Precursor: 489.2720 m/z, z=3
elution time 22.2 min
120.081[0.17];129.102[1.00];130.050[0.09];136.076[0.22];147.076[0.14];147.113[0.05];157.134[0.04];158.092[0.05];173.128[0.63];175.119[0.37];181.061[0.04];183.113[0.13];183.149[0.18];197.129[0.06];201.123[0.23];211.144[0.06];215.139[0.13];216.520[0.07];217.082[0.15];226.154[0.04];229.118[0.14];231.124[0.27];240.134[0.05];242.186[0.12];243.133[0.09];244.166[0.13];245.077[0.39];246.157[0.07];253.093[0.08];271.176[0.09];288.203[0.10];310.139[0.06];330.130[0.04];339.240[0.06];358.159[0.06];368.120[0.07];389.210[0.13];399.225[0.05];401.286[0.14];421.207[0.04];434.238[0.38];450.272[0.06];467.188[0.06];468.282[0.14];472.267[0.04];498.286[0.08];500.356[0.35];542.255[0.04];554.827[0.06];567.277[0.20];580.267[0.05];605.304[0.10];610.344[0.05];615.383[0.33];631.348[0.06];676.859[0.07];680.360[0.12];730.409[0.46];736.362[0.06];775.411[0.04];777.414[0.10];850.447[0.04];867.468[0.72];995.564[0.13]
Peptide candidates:
* IDELKHDDVILR, uncertain, 50%
* IDELKHDDVLLR, uncertain, 50%
The I/L forms fit the peaks equally well.
Observed mass: 1464.794 Da
Ions assigned for the first candidate: y1-NH3 158.09 | y1 175.12 | a2 201.12 | b2 229.12 | y2-NH3 271.18 | y2 288.20 | internal-DDV 330.13 | b3 358.16 | internal-HDD 368.12 | y3 401.29 | y7^2 434.24 | internal-HDDV 467.19 | y8^2 498.29 | y4 500.36 | y9^2 554.83 | y10-H2O^2 610.34 | y5 615.38 | y11^2 676.86 | y6 730.41 | y7-NH3 850.45 | y7 867.47 | y8 995.56

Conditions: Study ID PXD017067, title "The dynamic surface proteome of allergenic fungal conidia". Experimental condition: organism: Alternaria alternata; material: resting conidia. The protease here was trypsin. The instrument used was Q Exactive.